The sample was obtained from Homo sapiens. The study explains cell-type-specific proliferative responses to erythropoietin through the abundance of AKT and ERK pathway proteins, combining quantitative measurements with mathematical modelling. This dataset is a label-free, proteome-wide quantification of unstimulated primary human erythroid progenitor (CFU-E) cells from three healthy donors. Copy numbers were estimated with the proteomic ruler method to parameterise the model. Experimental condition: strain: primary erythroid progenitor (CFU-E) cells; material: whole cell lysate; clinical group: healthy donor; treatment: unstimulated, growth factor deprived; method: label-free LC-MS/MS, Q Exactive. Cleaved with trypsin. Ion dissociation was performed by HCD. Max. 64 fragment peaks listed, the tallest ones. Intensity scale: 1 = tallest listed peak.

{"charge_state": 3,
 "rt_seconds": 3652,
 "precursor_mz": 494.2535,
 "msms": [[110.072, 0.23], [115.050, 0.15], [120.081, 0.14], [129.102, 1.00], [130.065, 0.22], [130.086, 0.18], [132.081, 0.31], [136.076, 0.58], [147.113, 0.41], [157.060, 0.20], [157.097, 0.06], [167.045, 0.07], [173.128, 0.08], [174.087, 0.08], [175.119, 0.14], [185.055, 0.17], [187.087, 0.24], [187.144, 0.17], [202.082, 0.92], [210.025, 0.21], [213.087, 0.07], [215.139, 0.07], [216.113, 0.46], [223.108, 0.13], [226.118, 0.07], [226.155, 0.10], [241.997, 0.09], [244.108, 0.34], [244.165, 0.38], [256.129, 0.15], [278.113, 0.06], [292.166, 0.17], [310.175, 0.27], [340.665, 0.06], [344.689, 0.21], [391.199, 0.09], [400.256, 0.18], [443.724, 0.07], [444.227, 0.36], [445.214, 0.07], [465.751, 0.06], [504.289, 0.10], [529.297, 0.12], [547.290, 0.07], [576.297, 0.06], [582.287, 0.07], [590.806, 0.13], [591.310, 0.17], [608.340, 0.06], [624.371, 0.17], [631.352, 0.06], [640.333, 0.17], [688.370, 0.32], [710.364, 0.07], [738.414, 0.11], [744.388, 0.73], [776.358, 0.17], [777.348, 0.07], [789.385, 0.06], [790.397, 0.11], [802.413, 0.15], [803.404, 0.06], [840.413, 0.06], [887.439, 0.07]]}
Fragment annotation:
- 147.11: y1
- 244.17: y2
- 391.20: y3
- 504.29: y4
- 591.31: y5
- 688.37: y6
- 344.69: y6^2
- 802.41: y7
- 465.75: y8^2
- 547.29: y9^2
- 590.81: y10^2
- 640.33: y11^2
- 202.08: b2
- 129.10: y1-18
- 130.09: y1-17
- 226.16: y2-18
- 624.37: y6-64
- 738.41: y7-64
- 582.29: y10-17^2
- 608.34: y11-64^2
- 185.06: b2-17
- 776.36: b7-17
- 174.09: a2
- 445.21: PSLM(ox) internal
- 136.08: imm(Y)
Sequence: SNVSYKNPSLM(ox)PK, probability 0.99
Mods: oxidation on M11
Precursor mass error: -0.3 ppm
Explained intensity: 49%
Bond coverage: 11 of 12
Source protein: FACT complex subunit SPT16 (SUPT16H, Q9Y5B9)
Residues: 508-520
Neutral mass: 1479.739 Da